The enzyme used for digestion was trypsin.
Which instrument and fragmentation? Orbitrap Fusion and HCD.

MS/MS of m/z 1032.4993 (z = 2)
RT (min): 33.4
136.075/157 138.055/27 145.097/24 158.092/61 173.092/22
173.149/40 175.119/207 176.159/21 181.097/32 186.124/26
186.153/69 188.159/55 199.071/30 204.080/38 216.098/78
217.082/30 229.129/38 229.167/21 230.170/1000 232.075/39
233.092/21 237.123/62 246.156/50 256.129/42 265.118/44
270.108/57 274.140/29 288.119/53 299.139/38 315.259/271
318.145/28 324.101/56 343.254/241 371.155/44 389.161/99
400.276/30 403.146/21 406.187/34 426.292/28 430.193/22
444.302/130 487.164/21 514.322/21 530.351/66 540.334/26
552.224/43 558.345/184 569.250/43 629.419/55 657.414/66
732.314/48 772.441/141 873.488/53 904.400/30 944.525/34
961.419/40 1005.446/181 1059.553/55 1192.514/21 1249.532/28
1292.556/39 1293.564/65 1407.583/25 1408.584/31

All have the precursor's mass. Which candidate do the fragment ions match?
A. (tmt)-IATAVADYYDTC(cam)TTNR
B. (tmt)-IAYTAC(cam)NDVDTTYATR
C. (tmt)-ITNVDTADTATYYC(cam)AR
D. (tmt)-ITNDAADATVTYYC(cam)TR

Result: C, (tmt)-ITNVDTADTATYYC(cam)AR.

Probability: 0.99
Peaks accounted for:
136.075 → immonium Y
145.097 → TA-CO internal
158.092 → y1-NH3
173.092 → TA internal
175.119 → y1
199.071 → DT-H2O internal
204.080 → C(cam)A-CO internal
216.098 → TN internal
217.082 → DT internal
229.129 → y2-NH3
230.170 → intact tag
232.075 → C(cam)A internal
237.123 → TY-CO internal
246.156 → y2
256.129 → TAT-H2O internal
265.118 → TY internal
270.108 → DTA-H2O internal
274.140 → TAT internal
288.119 → DTA internal
315.259 → a1
324.101 → YC(cam) internal
343.254 → b1
389.161 → y3-NH3
403.146 → DTAD internal
406.187 → y3
426.292 → b2-H2O
430.193 → TNVD internal
444.302 → b2
487.164 → YYC(cam) internal
530.351 → a3
540.334 → b3-H2O
552.224 → y4-NH3
558.345 → b3
569.250 → y4
629.419 → a4
657.414 → b4
732.314 → y5
772.441 → b5
873.488 → b6
904.400 → y7
944.525 → b7
1005.446 → y8
1059.553 → b8
1292.556 → y11
1407.583 → y12
1408.584 → y12 M+1